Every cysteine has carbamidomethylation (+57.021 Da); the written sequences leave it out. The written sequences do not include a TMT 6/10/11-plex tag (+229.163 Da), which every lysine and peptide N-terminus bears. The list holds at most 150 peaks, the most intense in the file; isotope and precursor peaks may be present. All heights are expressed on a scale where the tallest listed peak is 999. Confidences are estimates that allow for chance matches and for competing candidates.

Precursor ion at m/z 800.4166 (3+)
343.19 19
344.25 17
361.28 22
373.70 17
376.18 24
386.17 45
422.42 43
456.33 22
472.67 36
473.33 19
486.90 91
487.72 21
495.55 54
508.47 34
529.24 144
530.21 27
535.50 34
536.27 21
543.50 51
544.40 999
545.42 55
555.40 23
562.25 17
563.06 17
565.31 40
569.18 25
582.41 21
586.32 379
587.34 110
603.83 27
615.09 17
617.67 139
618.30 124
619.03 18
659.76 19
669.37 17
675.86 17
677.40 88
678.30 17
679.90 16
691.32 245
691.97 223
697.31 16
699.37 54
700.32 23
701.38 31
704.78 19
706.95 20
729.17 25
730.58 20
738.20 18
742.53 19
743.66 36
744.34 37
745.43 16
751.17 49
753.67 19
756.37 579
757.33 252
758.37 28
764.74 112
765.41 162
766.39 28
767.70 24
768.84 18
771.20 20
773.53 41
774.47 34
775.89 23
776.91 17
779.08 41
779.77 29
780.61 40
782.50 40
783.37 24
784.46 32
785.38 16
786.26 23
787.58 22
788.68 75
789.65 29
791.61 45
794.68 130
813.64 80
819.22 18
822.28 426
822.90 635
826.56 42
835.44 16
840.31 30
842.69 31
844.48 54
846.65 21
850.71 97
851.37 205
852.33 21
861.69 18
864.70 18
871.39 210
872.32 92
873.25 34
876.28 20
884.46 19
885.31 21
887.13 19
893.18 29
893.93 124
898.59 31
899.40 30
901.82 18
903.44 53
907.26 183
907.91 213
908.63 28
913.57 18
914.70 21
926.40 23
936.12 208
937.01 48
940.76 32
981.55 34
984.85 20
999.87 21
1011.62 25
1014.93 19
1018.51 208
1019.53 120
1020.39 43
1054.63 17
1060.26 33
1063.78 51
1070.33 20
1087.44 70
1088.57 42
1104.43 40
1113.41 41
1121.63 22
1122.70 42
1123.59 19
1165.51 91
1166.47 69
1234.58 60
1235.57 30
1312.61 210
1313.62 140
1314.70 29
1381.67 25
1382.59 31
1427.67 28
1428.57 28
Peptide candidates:
- RPVFNEDFFFDGLGPASVR 99%
PTMs: only the fixed ones
Molecular formula: C109[13C]4H164N27[15N]O30
Calculated monoisotopic mass: 2398.2273 Da
Backbone bonds with an ion: 11 of 18
Protein: C2 calcium-dependent domain-containing protein 4C (C2CD4C, Q8TF44)
Residues: 368-386
Measured neutral mass: 2398.228 Da
Assigned peaks: b1 386.17 | b6^2 486.90 | y5 529.24 | y5 13C 530.21 | b7^2 544.40 | b3-NH3 565.31 | b3 582.41 | y6 586.32 | y6 13C 587.34 | b8^2 617.67 | b9^2 691.32 | y7 699.37 | y7 13C 700.32 | y8 756.37 | y8 13C 757.33 | b10^2 764.74 | precursor-H2O^3 794.68 | b11^2 822.90 | b12^2 851.37 | y9 871.39 | y9 13C 872.32 | b13^2 907.91 | b14^2 936.12 | y10 1018.51 | y10 13C 1019.53 | b7 1087.44 | b7 13C 1088.57 | y11 1165.51 | y11 13C 1166.47 | b8 1234.58 | b8 13C 1235.57 | y12 1312.61 | y12 13C 1313.62 | b9 1381.67 | y13 1427.67 | y13 13C 1428.57

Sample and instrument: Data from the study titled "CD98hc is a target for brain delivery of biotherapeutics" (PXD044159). Species of origin: Homo sapiens. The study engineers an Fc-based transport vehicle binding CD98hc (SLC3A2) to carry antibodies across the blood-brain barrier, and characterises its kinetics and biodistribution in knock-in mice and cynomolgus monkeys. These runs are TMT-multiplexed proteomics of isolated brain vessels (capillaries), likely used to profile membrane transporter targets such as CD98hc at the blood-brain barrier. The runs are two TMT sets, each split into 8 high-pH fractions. Digest: trypsin. Instrument: Orbitrap Fusion; fragmentation: CID. Low-resolution MS/MS; allow 0.5 m/z on fragment masses.